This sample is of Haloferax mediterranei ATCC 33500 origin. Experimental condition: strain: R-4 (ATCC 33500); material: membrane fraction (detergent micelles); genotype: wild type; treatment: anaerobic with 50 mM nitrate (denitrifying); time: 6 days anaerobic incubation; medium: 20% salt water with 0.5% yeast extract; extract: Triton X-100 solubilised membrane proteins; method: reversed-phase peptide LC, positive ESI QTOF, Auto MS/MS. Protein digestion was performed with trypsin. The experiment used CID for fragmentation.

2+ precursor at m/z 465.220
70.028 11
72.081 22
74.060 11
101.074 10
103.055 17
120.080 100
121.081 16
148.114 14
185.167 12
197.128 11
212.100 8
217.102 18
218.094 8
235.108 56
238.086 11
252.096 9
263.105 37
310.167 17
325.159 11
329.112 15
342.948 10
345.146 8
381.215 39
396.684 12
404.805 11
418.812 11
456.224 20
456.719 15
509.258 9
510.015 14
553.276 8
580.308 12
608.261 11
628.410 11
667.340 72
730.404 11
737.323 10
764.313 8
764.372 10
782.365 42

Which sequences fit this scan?
FDSAQAYK
How sure: 0.90

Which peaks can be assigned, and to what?
immonium F: 120.08
a2: 235.11
b2: 263.11
y3: 381.22
y5: 580.31
y6: 667.34
y7: 782.37